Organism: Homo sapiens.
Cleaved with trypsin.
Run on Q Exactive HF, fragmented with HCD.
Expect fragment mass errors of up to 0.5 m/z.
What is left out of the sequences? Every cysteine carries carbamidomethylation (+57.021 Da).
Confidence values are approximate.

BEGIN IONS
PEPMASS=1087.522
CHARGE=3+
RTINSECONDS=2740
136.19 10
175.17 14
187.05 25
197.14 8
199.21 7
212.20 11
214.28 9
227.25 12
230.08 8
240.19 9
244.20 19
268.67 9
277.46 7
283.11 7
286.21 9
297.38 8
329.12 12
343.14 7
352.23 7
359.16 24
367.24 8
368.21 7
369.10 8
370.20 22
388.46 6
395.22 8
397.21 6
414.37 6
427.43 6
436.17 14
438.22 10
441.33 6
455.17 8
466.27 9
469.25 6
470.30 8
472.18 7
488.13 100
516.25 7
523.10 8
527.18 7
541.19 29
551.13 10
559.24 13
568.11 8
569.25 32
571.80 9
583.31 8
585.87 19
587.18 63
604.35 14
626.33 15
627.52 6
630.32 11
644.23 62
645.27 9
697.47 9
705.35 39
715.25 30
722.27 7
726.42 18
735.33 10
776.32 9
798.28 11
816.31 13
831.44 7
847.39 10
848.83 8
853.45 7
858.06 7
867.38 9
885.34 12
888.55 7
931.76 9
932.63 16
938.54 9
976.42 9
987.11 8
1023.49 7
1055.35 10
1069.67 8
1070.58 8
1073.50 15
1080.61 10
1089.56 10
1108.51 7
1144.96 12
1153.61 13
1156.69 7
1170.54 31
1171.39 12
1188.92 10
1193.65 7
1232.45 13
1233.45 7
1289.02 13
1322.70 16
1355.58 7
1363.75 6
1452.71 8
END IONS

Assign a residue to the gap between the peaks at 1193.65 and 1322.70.
The spacing comes out at 129.05. That corresponds to glutamate (E), residue mass 129.04.

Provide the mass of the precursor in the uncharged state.
3259.544 Da [(m/z − 1.00728) × 3].

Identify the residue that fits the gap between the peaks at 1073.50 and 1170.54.
A difference of 97.04 is observed; it matches proline (P), residue mass 97.05.

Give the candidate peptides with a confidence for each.
TLSGGRPGAGPELELGTAGSPGGAPPEAAPGDCTR
Posterior probability: 0.99

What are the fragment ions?
705.35 (y6), 1170.54 (y11), 359.16 (b4), 585.87 (y11++), 726.42 (b8), 1322.70 (b14), 1073.50 (y10), 436.17 (y3), 175.17 (y1), 1171.39 (y11 13C), 1080.61 (b12), 551.13 (y4), 847.39 (y8), 776.32 (y7), 976.42 (y9), 1452.71 (y15), 197.14 (b2-H2O), 1193.65 (b13), 1355.58 (y14)

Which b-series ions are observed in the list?
b4, b8, b12, b13 and b14.

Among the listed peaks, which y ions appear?
y1, y3, y4, y6, y7, y8, y9, y10, y11, y14 and y15.